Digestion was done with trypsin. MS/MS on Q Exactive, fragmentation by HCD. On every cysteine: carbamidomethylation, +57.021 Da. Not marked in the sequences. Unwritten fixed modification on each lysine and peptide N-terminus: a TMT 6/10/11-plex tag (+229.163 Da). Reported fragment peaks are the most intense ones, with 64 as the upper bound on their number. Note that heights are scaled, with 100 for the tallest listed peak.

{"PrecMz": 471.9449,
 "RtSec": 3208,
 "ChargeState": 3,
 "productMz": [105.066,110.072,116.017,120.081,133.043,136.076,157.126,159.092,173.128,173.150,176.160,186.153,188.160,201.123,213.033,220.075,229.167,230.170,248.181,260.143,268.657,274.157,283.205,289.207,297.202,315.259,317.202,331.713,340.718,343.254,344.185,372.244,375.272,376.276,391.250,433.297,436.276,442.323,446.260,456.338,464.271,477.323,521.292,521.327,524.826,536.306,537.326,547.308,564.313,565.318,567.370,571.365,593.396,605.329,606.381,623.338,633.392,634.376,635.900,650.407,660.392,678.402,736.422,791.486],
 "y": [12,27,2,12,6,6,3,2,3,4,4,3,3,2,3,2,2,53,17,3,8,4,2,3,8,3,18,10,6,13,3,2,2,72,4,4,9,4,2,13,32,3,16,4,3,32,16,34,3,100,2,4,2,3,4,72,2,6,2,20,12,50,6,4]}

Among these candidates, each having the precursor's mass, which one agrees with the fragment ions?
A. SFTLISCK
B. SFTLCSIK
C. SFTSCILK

Candidate A. Tally of matched b and y ions: 10 for A, 6 for B and 4 for C.

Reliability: 99%
Annotated peaks:
565.318: b3
376.276: y1
623.338: y3
230.170: whole tag
678.402: b4
547.308: b3-H2O
464.271: b2
536.306: y2
650.407: a4
317.202: b1
537.326: a3
120.081: F immonium
660.392: b4-H2O
436.276: a2
268.657: y2^2
133.043: C(cam) immonium
736.422: y4
791.486: b5
260.143: y2-NH3^2
289.207: a1
605.329: y3-H2O
173.128: int(IS-CO)
446.260: b2-H2O
201.123: int(IS)